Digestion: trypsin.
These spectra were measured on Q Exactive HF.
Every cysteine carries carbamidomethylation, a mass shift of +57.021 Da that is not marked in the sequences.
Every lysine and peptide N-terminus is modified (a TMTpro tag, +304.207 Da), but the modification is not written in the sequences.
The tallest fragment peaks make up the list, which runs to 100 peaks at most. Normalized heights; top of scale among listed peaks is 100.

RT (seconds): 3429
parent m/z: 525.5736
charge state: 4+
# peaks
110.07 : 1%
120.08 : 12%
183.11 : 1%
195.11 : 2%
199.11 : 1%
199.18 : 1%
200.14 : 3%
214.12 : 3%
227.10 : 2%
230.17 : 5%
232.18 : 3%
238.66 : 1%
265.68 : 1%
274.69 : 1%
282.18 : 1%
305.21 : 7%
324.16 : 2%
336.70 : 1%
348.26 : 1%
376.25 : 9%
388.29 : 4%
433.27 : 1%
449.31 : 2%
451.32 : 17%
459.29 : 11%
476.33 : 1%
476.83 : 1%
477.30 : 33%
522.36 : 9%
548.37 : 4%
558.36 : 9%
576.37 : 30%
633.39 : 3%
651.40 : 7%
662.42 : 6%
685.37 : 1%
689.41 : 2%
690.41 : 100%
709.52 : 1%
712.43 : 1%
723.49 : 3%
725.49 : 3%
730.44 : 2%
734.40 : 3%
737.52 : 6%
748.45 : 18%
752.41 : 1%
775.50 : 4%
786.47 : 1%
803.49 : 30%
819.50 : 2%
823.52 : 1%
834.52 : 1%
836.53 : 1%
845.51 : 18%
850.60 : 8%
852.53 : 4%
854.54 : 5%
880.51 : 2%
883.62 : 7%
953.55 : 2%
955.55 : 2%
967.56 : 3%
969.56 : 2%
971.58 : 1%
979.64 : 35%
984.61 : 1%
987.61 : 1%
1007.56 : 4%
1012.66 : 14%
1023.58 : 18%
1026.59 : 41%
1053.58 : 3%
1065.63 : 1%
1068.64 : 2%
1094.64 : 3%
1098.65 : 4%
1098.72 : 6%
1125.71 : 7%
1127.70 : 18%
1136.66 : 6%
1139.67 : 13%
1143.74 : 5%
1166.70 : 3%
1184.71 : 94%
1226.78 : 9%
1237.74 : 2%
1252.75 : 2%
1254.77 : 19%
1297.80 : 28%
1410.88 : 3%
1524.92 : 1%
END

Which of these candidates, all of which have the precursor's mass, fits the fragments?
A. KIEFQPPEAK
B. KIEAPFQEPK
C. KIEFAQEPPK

A, peptide KIEFQPPEAK.

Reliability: 0.99
Ion assignments: F immonium 120.08, whole tag 305.21, int. PPE 324.16, y1 451.32, y2 522.36, y3-H2O 633.39, y3 651.40, a1 709.52, y4-H2O 730.44, b1 737.52, y4 748.45, y5 845.51, b2 850.60, y6-H2O 955.55, b3 979.64, a5 1226.78, b5-NH3 1237.74, b5 1254.77